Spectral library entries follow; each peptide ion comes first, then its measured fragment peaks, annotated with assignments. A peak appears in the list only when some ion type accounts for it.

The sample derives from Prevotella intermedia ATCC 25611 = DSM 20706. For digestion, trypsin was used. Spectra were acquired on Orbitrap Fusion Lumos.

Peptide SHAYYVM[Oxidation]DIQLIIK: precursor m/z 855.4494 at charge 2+
110.071=4(imm. H)  129.102=6(y1-H2O)  130.086=6(y1-NH3)  136.075=4(imm. Y)  147.113=14(y1)  197.103=11(a2)  207.087=4(b2-H2O)  209.103=4(internal HA)  225.098=100(b2)  242.150=6(internal IQ)
260.197=14(y2)  263.069=4(internal M[Oxidation]D)  278.125=9(b3-H2O)  296.135=71(b3)  355.234=7(internal IQL)  357.177=4(internal DIQ)  373.281=6(y3)  398.171=4(internal AYY)  431.203=7(a4)  459.198=18(b4)
470.261=3(internal DIQL)  486.365=7(y4)  492.200=4(b8++)  504.211=3(internal M[Oxidation]DIQ)  525.201=3(internal YVM[Oxidation]D)  594.267=6(a5)  614.423=6(y5)  622.262=11(b5)  693.336=3(a6)  721.330=12(b6)
727.507=6(y6)  842.532=3(y7)  868.364=4(b7)  919.392=4(b8-CH4SO)  925.570=5(y8-CH4SO)  983.390=13(b8)  989.567=4(y8)  1024.638=6(y9-CH4SO)  1088.636=4(y9)  1096.475=8(b9)
1187.701=6(y10-CH4SO)  1224.531=8(b10)  1251.697=3(y10)  1337.613=4(b11)  1350.763=5(y11-CH4SO)  1351.764=5(y11-CH4SO isotope)  1414.761=4(y11)  1421.799=6(y12-CH4SO)  1485.794=4(y12)  1486.798=4(y12 isotope)
Estimated probability: 99%

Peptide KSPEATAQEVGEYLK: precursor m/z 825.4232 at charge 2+
101.107=12(a1)  129.102=100(y1-H2O)  136.075=47(imm. Y)  147.112=54(y1)  199.107=29(b2-NH3)  216.135=17(b2)  298.139=31(internal PEA)  314.134=39(internal SPE)  609.329=21(y5)  708.854=19(y13-H2O++)
709.345=18(y13-NH3++)  717.859=43(y13++)  816.410=19(p-H2O++)  965.498=19(y8)  1036.533=35(y9)  1137.572=22(y10)  1208.616=34(y11)  1434.703=28(y13)
Estimated probability: 99%